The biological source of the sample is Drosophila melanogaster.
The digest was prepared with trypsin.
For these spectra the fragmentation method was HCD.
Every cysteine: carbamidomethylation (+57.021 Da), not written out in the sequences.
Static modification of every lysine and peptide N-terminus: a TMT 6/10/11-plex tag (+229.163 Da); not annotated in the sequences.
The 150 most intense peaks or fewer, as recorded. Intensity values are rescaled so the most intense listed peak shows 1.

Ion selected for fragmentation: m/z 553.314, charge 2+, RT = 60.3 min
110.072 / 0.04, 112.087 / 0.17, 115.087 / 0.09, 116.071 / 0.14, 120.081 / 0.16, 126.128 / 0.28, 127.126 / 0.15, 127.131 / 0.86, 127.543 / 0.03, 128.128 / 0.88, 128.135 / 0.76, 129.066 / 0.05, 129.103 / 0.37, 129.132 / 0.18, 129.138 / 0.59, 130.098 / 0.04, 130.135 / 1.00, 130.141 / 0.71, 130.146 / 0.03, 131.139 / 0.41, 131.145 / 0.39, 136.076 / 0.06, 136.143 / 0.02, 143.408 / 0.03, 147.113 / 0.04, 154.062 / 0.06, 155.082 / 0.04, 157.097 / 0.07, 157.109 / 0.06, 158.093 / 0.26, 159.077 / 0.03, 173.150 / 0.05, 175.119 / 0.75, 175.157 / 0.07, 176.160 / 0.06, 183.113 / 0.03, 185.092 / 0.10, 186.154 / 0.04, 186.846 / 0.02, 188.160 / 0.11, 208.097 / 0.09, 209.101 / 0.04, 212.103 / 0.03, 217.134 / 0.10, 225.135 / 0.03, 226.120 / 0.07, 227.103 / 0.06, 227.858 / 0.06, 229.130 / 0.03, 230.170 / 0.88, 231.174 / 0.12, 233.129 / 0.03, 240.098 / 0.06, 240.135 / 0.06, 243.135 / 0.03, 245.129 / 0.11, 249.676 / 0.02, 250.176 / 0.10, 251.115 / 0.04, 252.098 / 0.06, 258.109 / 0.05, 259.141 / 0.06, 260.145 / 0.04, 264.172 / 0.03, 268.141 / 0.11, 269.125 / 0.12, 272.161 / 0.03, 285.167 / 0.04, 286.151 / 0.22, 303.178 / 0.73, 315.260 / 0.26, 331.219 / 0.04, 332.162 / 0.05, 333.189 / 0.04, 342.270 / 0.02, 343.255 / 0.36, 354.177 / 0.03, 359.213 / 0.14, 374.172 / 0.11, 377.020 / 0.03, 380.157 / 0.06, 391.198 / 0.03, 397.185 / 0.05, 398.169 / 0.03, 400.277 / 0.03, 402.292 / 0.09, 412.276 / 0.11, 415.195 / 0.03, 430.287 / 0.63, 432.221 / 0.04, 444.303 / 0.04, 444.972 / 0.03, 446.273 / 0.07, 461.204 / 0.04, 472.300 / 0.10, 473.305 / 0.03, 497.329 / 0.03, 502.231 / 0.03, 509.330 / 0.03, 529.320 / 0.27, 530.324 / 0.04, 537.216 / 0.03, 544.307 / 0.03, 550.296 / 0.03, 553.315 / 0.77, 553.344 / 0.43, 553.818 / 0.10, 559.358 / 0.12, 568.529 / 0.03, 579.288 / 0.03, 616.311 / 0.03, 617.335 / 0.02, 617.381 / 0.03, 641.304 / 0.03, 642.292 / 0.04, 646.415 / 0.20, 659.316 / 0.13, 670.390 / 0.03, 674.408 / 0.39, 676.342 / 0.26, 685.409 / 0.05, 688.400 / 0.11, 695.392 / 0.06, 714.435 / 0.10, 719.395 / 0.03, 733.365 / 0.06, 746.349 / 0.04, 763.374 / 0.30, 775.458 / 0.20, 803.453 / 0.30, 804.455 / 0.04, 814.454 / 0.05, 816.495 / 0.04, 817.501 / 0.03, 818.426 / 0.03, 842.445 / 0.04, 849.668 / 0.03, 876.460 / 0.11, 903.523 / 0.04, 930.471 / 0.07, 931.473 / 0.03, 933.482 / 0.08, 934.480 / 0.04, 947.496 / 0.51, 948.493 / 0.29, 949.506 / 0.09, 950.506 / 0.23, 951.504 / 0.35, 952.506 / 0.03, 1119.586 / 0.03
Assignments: y1 +R = 175.119 | y2 +Q = 303.178 | y3 +E = 432.221 | y4 +F = 579.288 | y5 +P = 676.342 | y6 +S = 763.374 | b1 +L = 343.255 | b2 +S = 430.287 | b4 +PF = 674.408 | b5 +E = 803.453 | y1-18 = 157.109 | y1-17 = 158.093 | y2-18 = 285.167 | y2-17 = 286.151 | y3-17 = 415.195 | y5-17 = 659.316 | y6-17 = 746.349 | b2-18 = 412.276 | b3-18 = 509.330 | a1 = 315.260 | a2 = 402.292 | a4 = 646.415 | a5 = 775.458 | precursor-18^2 = 544.307 | precursor^2 = 553.315 | int(SP-28) = 157.097 | int(SP) = 185.092 | int(PF-28) = 217.134 | int(EQ-18) = 240.098 | int(PF) = 245.129 | int(EQ) = 258.109 | int(SPF) = 332.162 | int(PFE) = 374.172 | int(SPFE) = 461.204 | int(PFEQ) = 502.231 | imm. R-17 = 112.087 | imm. F = 120.081 | tag ion = 230.170 | reporter ion = 126.128 | reporter ion = 127.126 | reporter ion = 127.131 | reporter ion = 128.128 | reporter ion = 128.135 | reporter ion = 129.132 | reporter ion = 129.138 | reporter ion = 130.135 | reporter ion = 130.141 | reporter ion = 130.146 | reporter ion = 131.139 | reporter ion = 131.145 | tag ion+i = 231.174 | precursor^2+i = 553.818 | b5+i = 804.455
Interpretation: LSPFEQR (99%)
Modified residues: only the fixed ones
Bonds covered: 6 of 6
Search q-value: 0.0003
Protein match: Cytochrome b-c1 complex subunit 8 (UQCR-Q, Q9VVH5)
Residues: 26-32
Precursor neutral mass: 1104.613 Da
Stretches of unproven order: none